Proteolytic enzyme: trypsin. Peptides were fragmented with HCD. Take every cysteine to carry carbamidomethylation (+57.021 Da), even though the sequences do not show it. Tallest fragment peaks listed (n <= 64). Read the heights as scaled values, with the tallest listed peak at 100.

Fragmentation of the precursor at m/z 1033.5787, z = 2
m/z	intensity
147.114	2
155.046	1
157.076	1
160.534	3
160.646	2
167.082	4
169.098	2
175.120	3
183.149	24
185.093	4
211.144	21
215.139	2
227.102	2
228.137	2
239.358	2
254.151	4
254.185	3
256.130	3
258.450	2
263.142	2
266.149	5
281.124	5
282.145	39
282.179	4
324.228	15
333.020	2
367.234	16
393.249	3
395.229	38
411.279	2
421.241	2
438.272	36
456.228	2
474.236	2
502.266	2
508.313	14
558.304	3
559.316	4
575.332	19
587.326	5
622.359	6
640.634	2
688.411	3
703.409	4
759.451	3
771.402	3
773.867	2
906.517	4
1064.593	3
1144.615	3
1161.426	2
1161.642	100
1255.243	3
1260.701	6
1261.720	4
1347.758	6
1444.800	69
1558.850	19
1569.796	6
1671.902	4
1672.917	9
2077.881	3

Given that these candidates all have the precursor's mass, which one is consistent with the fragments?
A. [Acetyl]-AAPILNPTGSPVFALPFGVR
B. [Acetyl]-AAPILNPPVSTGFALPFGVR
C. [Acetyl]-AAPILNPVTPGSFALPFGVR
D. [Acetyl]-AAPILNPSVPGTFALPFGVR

D

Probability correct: 99%
Marked peaks: 167.082 -> b2-H2O, 169.098 -> int. AP, 175.120 -> y1, 183.149 -> int. PI-CO, 185.093 -> b2, 211.144 -> int. PI, 228.137 -> int. LN, 254.151 -> a3, 256.130 -> int. PGT, 282.145 -> b3, 282.179 -> int. API, 324.228 -> int. PIL, 367.234 -> a4, 395.229 -> b4, 438.272 -> int. PILN, 474.236 -> int. PGTFA, 508.313 -> b5, 558.304 -> y5-NH3, 575.332 -> y5, 622.359 -> b6, 688.411 -> y6, 759.451 -> y7, 771.402 -> y15-NH3^2, 906.517 -> y8, 1064.593 -> y10, 1144.615 -> y11-NH3, 1161.642 -> y11, 1260.701 -> y12, 1347.758 -> y13, 1444.800 -> y14, 1558.850 -> y15, 1671.902 -> y16